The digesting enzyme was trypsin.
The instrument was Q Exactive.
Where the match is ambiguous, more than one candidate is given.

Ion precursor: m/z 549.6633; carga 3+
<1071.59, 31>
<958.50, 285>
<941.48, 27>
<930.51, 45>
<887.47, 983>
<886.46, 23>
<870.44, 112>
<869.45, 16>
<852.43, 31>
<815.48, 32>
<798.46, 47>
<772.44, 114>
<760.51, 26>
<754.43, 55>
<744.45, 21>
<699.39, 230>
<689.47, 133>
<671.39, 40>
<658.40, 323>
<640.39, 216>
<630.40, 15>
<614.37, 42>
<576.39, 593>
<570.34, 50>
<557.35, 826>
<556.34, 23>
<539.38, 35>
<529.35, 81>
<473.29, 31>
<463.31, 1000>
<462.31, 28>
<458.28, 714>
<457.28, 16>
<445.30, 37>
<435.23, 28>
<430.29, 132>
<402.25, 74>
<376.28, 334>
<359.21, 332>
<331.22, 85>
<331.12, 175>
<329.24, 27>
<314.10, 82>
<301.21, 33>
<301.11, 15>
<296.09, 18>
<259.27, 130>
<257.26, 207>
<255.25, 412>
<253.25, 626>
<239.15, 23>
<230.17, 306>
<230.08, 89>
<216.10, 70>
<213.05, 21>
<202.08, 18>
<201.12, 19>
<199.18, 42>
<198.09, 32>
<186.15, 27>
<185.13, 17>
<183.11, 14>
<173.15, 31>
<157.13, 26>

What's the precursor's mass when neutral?
1645.968 Da, where the mass equals 3 times (m/z − 1.00728).

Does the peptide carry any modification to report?
Yes. Modification entry: a TMT 6/10/11-plex tag on the N-terminus and a TMT 6/10/11-plex tag on K11.

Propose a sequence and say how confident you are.
(tmt)-EVVTNDALLSK(tmt)
Estimated confidence: confident, 99%

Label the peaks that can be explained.
y2 = 463.31, b6 = 887.47, b3 = 557.35, b2 = 458.28, y3 = 576.39, y1 = 376.28, b1 = 359.21, b4 = 658.40, whole tag = 230.17, b7 = 958.50, b4-H2O = 640.39, int. TND = 331.12, y4 = 689.47, a2 = 430.29, b5 = 772.44, b6-NH3 = 870.44, int. ND = 230.08, a1 = 331.22, a3 = 529.35, int. TN = 216.10, b5-H2O = 754.43, a7 = 930.51, y2-H2O = 445.30, int. TN-H2O = 198.09, b8 = 1071.59, b7-NH3 = 941.48, int. AL-CO = 157.13, y5 = 760.51, a5 = 744.45, int. VT = 201.12, int. ND-CO = 202.08, int. AL = 185.13, b6-H2O = 869.45, a4 = 630.40, int. NDA = 301.11, int. VT-H2O = 183.11

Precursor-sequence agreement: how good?
Expected m/z 549.6625; deviation +1.5 ppm.

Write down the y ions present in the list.
y1, y2, y3, y4 and y5.

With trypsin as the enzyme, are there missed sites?
No missed cleavages.

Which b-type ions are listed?
b1, b2, b3, b4, b5, b6, b7 and b8.